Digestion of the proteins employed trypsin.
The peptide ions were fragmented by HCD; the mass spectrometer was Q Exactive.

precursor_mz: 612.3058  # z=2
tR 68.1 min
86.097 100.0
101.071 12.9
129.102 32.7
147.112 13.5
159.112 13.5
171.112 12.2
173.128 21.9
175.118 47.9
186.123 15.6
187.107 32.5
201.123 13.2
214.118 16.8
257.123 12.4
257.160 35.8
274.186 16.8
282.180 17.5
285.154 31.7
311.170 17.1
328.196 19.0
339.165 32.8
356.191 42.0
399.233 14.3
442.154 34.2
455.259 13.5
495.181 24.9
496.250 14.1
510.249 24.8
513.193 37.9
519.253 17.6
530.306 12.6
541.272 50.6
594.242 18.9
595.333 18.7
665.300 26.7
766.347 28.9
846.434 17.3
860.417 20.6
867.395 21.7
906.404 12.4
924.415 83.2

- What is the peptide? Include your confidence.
  VSIGTTSQM(ox)QR (confidence 99%)

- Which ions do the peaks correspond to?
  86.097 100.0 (immonium L/I)
101.071 12.9 (immonium Q)
129.102 32.7 (none)
147.112 13.5 (none)
159.112 13.5 (a2+)
171.112 12.2 (int. IG)
173.128 21.9 (int. SI-CO)
175.118 47.9 (y1+)
186.123 15.6 (none)
187.107 32.5 (b2+)
201.123 13.2 (int. SI)
214.118 16.8 (none)
257.123 12.4 (none)
257.160 35.8 (none)
274.186 16.8 (none)
282.180 17.5 (b3-H2O+)
285.154 31.7 (none)
311.170 17.1 (none)
328.196 19.0 (none)
339.165 32.8 (none)
356.191 42.0 (none)
399.233 14.3 (none)
442.154 34.2 (none)
455.259 13.5 (none)
495.181 24.9 (none)
496.250 14.1 (none)
510.249 24.8 (y9-H2O++)
513.193 37.9 (none)
519.253 17.6 (y9++)
530.306 12.6 (none)
541.272 50.6 (none)
594.242 18.9 (none)
595.333 18.7 (none)
665.300 26.7 (y5+)
766.347 28.9 (y6+)
846.434 17.3 (none)
860.417 20.6 (y8-CH4SO+)
867.395 21.7 (y7+)
906.404 12.4 (y8-H2O+)
924.415 83.2 (y8+)

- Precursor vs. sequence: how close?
  The theoretical m/z is 612.3061, which gives an error of -0.4 ppm.